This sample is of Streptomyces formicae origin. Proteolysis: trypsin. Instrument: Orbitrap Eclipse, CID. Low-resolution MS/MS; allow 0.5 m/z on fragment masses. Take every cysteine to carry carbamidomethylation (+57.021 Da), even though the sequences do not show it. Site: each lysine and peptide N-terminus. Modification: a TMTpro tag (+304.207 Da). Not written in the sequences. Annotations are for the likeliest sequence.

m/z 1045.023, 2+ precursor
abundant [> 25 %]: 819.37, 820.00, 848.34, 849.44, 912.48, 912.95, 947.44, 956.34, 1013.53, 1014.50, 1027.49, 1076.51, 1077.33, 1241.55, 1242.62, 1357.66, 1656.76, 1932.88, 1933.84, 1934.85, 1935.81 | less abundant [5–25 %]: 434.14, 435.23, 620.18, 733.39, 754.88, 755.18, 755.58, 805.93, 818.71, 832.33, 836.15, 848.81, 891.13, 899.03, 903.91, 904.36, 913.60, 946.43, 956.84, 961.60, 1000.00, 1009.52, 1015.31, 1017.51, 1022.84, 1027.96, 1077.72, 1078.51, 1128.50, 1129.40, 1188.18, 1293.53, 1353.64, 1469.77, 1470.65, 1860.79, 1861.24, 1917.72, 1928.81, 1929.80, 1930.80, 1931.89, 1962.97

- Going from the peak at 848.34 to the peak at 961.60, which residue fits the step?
  The interval measures 113.26 and matches leucine or isoleucine (L/I), residue mass 113.08.

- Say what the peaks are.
  1013.53: y5, 1128.50: y6 +D, 1241.55: y7 +L, 1469.77: y9 +LD, 434.14: b1 +E, 620.18: b3 +GE, 733.39: b4 +L, 848.34: b5 +D, 961.60: b6 +L, 1076.51: b7 +D, 755.18: b8++ +K, 912.48: b10++ +EW, 819.37: b9++ or y11-H2O++, 435.23: b1 13C, 1077.33: b7 13C

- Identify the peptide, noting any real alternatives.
  EGELDLDKEWSC (confidence 99%)